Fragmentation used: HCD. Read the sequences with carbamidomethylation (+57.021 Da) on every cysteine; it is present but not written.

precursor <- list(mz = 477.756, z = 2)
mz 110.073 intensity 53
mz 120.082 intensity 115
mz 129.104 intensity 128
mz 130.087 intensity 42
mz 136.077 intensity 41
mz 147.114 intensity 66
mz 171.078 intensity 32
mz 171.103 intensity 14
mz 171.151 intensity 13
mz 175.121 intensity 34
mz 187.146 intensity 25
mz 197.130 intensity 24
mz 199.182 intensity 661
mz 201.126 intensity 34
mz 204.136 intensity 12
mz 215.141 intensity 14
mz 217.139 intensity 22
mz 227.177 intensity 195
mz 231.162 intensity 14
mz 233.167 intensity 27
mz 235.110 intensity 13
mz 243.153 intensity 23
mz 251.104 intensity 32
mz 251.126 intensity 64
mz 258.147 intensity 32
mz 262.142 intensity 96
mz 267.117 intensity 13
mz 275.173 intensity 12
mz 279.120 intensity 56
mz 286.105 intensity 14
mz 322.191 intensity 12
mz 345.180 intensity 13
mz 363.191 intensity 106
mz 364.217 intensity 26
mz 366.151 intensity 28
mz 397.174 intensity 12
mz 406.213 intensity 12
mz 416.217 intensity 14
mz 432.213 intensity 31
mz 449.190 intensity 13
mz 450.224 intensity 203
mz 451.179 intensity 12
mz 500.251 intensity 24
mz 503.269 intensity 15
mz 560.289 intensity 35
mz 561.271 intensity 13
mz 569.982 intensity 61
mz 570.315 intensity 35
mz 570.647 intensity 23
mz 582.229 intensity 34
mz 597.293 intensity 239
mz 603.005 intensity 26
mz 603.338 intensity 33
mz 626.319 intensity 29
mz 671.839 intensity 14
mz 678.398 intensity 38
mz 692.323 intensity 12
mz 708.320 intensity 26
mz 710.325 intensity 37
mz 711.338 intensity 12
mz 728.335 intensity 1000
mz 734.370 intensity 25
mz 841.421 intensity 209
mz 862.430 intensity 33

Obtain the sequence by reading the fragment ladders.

Neutral mass 953.497 Da (precursor m/z 477.756, 2+).

With water plus a proton (19.018) as the starting point, the y ladder from the C-terminus reads:
y1 147.114: +128.096 = K
y2 262.142: +115.028 = D
y3 363.191: +101.049 = T
y4 450.224: +87.033 = S
y5 597.293: +147.069 = F
y6 728.335: +131.042 = M
y7 841.421: +113.086 = L/I
End of the y ladder to MH+: 113.08 = L/I

IIMFSTDK, calculated mass 953.489 Da, is the peptide that was matched. The masses do not tell L from I, so that choice is not read from the ladders.

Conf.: 99%
Peak annotations:
728.335,y6
199.182,a2
597.293,y5
841.421,y7
450.224,y4
227.177,b2
129.104,y1-H2O
120.082,Imm-F
363.191,y3
262.142,y2
147.114,y1
279.120,internal-MF
130.087,y1-NH3
710.325,y6-H2O
432.213,y4-H2O
366.151,internal-MFS
345.180,y3-H2O
235.110,internal-FS